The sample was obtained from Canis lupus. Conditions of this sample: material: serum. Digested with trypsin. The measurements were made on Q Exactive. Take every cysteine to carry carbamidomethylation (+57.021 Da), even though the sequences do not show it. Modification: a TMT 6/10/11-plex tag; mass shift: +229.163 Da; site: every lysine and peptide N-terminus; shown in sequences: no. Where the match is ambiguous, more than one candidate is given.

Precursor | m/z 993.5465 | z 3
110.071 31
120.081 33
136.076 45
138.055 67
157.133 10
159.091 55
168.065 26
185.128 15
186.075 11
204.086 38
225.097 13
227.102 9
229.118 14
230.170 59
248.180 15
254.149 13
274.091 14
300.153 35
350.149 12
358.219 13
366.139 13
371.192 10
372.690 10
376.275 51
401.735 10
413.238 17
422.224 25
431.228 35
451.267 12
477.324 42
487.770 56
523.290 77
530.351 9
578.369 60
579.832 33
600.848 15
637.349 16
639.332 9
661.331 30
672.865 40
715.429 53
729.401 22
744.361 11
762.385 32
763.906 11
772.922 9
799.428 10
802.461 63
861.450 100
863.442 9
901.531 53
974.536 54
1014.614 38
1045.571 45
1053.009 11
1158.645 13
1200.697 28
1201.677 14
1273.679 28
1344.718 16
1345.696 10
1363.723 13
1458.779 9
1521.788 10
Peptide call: STQDTVIALDALSAYWIVSHTTK (99%)
Modifications: only the fixed ones; Molecular formula: C129[13C]8H218N30[15N]2O41; Mass error: +0.3 ppm; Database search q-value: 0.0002
Labelled peaks: immonium H = 110.07; immonium Y = 136.08; int IA-CO = 157.13; immonium W = 159.09; int IA = 185.13; int SH = 225.10; int LD = 229.12; intact tag = 230.17; int ALD = 300.15; int YW = 350.15; y4++ = 358.22; int ALDA = 371.19; y1 = 376.28; y5++ = 401.74; int IALD = 413.24; y6++ = 451.27; y2 = 477.32; y3 = 578.37; y8++ = 600.85; b4 = 661.33; y4 = 715.43; b5 = 762.39; y5 = 802.46; b6 = 861.45; y6 = 901.53; b7 = 974.54; y7 = 1014.61; b8 = 1045.57; b9 = 1158.65; y8 = 1200.70; b10 = 1273.68; b11 = 1344.72